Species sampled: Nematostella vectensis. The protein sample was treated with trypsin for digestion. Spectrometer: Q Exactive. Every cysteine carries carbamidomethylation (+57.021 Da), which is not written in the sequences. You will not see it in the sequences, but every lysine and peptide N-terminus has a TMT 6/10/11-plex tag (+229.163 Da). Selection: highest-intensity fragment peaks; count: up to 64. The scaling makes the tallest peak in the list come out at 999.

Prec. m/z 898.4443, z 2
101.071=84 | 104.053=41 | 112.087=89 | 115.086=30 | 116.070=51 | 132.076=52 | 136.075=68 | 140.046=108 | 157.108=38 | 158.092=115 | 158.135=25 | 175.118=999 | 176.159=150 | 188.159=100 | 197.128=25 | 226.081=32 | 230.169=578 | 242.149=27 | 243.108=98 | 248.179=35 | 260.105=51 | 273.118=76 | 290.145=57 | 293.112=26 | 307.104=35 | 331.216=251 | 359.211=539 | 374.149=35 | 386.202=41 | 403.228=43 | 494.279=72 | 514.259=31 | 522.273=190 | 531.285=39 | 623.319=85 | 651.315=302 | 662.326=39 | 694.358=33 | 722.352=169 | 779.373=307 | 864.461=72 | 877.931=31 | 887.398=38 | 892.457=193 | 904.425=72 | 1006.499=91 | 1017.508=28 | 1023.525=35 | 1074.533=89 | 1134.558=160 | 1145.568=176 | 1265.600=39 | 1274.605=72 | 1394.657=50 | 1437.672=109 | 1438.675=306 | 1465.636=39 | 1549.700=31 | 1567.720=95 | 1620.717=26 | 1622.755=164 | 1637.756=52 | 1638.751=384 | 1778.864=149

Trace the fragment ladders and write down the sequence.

The precursor m/z of 898.4443 at charge 2+ translates to a neutral mass of 1794.874 Da.

The y series is read from the C-terminus and starts from water plus a proton (19.018):
y1 175.118: +156.100 = R
y2 290.145: +115.027 = D
y3 403.228: +113.083 = L/I
y4 531.285: +128.057 = Q
y5 662.326: +131.041 = M
y7 904.425: +242.099 = possibly N + Q (order not shown)
y8 1017.508: +113.083 = L/I
y9 1074.533: +57.025 = G
y10 1145.568: +71.035 = A
y11 1274.605: +129.037 = E
y12 1437.672: +163.067 = Y
Remaining mass between the last y ion and MH+: 358.21 = E with the terminal +229.16

b series read N-terminus first; origin at a proton (1.007):
b1 359.211: +358.204 = E with the terminal +229.16
b2 522.273: +163.062 = Y
b3 651.315: +129.042 = E
b4 722.352: +71.037 = A
b5 779.373: +57.021 = G
b6 892.457: +113.084 = L/I
b7 1006.499: +114.042 = N
b8 1134.558: +128.059 = Q
b9 1265.600: +131.042 = M

The peptide EYEAGINQMQLDR is the match, with a theoretical mass of 1794.877 Da. The masses do not tell L from I, so that choice is not read from the ladders.

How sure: very high
Peak annotations:
ion	m/z
immonium Q	101.071
immonium M	104.053
immonium R-NH3	112.087
immonium Y	136.075
y1-H2O	157.108
y1-NH3	158.092
y1	175.118
cleaved tag	230.169
internal-QL	242.149
internal-NQ	243.108
internal-QM	260.105
y2-NH3	273.118
y2	290.145
internal-YE	293.112
a1	331.216
b1	359.211
internal-NQM	374.149
y3-NH3	386.202
y3	403.228
a2	494.279
y4-NH3	514.259
b2	522.273
y4	531.285
a3	623.319
b3	651.315
y5	662.326
a4	694.358
b4	722.352
b5	779.373
a6	864.461
y7-NH3	887.398
b6	892.457
y7	904.425
b7	1006.499
y8	1017.508
y9	1074.533
b8	1134.558
y10	1145.568
b9	1265.600
y11	1274.605
y12	1437.672